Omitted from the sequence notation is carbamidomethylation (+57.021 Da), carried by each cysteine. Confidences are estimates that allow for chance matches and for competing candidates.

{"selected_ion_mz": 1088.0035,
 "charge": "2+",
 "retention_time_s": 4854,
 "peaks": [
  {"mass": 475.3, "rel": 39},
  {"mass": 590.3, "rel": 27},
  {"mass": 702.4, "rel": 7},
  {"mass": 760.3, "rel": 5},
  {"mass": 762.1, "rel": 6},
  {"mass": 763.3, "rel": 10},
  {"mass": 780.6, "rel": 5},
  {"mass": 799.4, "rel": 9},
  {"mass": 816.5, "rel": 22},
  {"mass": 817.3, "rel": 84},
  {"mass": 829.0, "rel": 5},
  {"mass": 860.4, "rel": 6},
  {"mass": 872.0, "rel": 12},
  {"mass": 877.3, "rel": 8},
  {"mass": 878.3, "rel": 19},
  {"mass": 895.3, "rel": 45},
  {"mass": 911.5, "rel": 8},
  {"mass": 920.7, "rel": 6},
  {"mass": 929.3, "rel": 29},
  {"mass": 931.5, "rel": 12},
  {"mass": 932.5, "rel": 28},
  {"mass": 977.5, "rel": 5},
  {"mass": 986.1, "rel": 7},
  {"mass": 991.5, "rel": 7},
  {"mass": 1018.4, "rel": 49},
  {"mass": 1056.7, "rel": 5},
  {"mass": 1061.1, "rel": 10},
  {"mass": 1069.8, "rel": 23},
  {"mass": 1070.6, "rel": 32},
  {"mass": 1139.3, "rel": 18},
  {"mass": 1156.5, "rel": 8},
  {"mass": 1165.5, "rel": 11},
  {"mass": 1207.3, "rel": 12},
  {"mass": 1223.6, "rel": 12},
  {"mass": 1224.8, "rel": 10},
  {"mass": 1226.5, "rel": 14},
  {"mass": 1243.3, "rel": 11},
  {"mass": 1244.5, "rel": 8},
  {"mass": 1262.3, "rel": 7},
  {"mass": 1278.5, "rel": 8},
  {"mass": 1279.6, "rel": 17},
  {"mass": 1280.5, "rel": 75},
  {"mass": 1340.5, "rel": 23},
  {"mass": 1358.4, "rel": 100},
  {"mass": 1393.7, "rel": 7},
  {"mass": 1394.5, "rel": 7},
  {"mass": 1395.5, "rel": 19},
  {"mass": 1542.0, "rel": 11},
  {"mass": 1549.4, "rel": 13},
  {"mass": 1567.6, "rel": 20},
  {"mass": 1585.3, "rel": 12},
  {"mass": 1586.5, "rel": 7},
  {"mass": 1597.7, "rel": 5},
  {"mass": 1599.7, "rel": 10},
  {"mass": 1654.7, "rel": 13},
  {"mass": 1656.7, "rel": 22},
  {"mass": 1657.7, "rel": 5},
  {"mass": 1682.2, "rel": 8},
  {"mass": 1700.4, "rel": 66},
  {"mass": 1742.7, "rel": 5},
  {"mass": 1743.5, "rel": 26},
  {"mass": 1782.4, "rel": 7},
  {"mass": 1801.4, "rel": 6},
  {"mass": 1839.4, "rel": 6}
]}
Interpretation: GFLNSGGFDGGFSN(+0.98)GGLN(+0.98)TGGLK, 0.40
Neutral mass: 2173.992 Da
Labelled peaks: 475.3 (y5), 590.3 (y6), 760.3 (y8), 817.3 (y9), 932.5 (y10), 1223.6 (y13), 1280.5 (y14), 1395.5 (y15), 1599.7 (y17), 1656.7 (y18), 829.0 (y18++), 1743.5 (y19), 929.3 (y20++), 986.1 (y21++), 895.3 (b9), 1156.5 (b12), 1243.3 (b13), 1358.4 (b14), 1700.4 (b18), 799.4 (y9-H2O), 762.1 (b8-H2O), 763.3 (b8-NH3), 877.3 (b9-H2O), 878.3 (b9-NH3), 991.5 (b11-H2O), 1139.3 (b12-NH3), 1226.5 (b13-NH3), 1340.5 (b14-H2O), 1567.6 (b17-H2O), 1224.8 (y13 iso1), 1657.7 (y18 iso1)

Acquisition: organism=Nephila pilipes. Sample conditions: material: dragline silk. The sample was digested using trypsin. Instrument of acquisition: LTQ Orbitrap. Fragment m/z values are accurate only to about 0.5.